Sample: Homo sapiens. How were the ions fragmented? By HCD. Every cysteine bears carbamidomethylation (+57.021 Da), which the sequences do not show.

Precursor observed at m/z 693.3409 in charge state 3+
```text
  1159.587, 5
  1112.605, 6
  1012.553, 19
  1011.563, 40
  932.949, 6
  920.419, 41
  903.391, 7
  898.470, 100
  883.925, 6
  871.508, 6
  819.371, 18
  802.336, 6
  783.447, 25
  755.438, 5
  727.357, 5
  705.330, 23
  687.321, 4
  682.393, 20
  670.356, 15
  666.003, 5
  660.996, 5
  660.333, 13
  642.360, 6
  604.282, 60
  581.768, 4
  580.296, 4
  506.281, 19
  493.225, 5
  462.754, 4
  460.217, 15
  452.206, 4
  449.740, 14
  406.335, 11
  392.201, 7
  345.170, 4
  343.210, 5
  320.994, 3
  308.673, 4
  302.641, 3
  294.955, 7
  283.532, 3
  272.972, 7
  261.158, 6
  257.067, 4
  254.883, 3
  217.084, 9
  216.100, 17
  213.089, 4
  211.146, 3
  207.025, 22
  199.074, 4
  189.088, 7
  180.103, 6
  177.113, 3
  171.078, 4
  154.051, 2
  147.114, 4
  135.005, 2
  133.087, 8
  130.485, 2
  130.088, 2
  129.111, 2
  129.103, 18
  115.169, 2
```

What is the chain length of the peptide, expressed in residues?
Residue count: 18.

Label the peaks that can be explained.
147.114 is y1 +K | 261.158 is y2 +N | 392.201 is y3 +M | 604.282 is y5 +PD | 302.641 is y5++ | 705.330 is y6 +T | 819.371 is y7 +N | 920.419 is y8 +T | 217.084 is b2 +SE | 460.217 is b4 +SR | 670.356 is b6 +PL | 783.447 is b7 +I | 898.470 is b8 +D | 449.740 is b8++ | 1011.563 is b9 +L | 506.281 is b9++ | 129.103 is y1-H2O | 130.088 is y1-NH3 | 687.321 is y6-H2O | 903.391 is y8-NH3 | 452.206 is y8-NH3++ | 581.768 is y10-H2O++ | 199.074 is b2-H2O | 189.088 is a2 | 642.360 is a6 | 211.146 is internal-PL | 213.089 is internal-PD | 216.100 is internal-TN

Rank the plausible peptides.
{"SESRPLIDLM(+15.99)TNTPDMNK": "very high"}

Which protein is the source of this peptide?
G2 and S phase-expressed protein 1 (GTSE1, Q9NYZ3), residues 684 to 701.

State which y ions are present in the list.
y1, y2, y3, y5, y6, y7 and y8.